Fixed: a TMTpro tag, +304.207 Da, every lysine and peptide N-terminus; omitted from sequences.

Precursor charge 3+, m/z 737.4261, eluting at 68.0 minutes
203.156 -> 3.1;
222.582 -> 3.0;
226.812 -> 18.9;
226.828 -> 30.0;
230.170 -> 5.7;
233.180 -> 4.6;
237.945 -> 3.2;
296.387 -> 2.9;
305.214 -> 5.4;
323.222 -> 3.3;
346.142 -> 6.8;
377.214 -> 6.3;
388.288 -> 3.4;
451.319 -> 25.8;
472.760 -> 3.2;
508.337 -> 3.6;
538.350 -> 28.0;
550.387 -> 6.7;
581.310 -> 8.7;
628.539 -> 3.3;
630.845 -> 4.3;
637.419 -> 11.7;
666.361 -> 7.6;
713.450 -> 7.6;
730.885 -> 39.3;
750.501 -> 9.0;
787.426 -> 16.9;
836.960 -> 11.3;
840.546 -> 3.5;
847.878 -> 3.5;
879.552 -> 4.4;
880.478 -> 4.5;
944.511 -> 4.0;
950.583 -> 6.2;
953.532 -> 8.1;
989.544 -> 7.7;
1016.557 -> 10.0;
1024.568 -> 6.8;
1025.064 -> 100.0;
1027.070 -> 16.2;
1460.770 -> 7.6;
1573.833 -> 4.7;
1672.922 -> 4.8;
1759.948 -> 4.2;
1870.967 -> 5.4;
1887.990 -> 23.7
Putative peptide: GLSNREAEVAELVSK - confident
Mods: only the fixed ones
Molecular formula: C83[13C]14H166N22[15N]4O31
Theoretical neutral mass: 2209.2563 Da
Error: +0.1 ppm
Explained intensity: 42%
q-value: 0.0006
Protein match: Putative transcriptional regulator, LuxR family (Bd1826, Q6MM22)
Location: 10-24
Precursor neutral mass: 2209.256 Da
Stretches of unproven order: G1-E8
What each peak is: y1+ at 451.319, y2+ at 538.350, y3+ at 637.419, y4+ at 750.501, y5+ at 879.552, y6+ at 950.583, b8++ at 581.310, b9++ at 630.845, b10++ at 666.361, b11+ at 1460.770, b11++ at 730.885, b12+ at 1573.833, b12++ at 787.426, b13+ at 1672.922, b13++ at 836.960, b14+ at 1759.948, b14++ at 880.478, b6-NH3+ at 944.511, b6-NH3++ at 472.760, cleaved tag at 305.214

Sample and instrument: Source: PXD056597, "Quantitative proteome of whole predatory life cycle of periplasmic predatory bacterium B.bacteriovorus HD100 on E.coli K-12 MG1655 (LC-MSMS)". The biological source of the sample is Bdellovibrio bacteriovorus HD100. The sample: strain: HD100 and K-12 MG1655; material: cell pellet; genotype: wild type; medium: Ca/HEPES buffer. Proteins were subjected to digestion with trypsin. Tandem mass spectra were obtained on Orbitrap Fusion Lumos.